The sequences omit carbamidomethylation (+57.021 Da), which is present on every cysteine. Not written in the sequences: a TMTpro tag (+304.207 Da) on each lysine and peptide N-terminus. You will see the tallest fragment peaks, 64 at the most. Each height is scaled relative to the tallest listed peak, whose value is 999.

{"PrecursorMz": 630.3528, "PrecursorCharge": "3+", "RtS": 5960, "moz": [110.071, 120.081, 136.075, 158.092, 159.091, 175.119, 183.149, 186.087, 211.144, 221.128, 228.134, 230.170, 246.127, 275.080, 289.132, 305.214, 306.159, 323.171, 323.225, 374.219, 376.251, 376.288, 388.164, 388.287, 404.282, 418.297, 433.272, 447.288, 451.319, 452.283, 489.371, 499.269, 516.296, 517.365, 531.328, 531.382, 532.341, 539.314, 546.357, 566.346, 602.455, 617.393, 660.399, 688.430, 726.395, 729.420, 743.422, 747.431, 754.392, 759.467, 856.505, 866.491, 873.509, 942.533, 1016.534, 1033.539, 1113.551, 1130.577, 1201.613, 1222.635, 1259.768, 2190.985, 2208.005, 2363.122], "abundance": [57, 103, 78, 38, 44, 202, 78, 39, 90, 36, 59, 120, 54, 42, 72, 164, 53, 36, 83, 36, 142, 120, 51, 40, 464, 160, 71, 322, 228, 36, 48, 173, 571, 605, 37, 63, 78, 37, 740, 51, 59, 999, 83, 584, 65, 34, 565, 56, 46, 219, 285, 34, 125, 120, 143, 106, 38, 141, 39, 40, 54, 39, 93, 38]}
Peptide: AAVAAANCINIPLMR
Assignment confidence: 99%
Modifications: only the fixed ones | Calculated monoisotopic mass: 1888.0347 Da | Error: +1.0 ppm | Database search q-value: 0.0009 | Termini: one end was not made by the enzyme
Annotated peaks: 175.119 y1, 306.159 y2, 516.296 y4, 743.422 y6, 856.505 y7, 1016.534 y8, 1130.577 y9, 1201.613 y10, 376.251 b1, 447.288 b2, 546.357 b3, 617.393 b4, 688.430 b5, 759.467 b6, 873.509 b7, 1033.539 b8, 158.092 y1-NH3, 289.132 y2-NH3, 499.269 y4-NH3, 726.395 y6-NH3, 1113.551 y9-NH3, 183.149 int(IP-CO), 186.087 int(AN), 211.144 int(IP), 228.134 int(IN), 275.080 int(NC), 388.164 int(NCI), 305.214 tag ion

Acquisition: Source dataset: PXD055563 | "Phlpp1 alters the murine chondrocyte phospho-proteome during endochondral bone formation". This sample is of Mus musculus origin. Sample conditions: material: chondrocytes; extract: total protein (unenriched); fraction: 02. The protease used was trypsin. MS instrument: Orbitrap Fusion Lumos.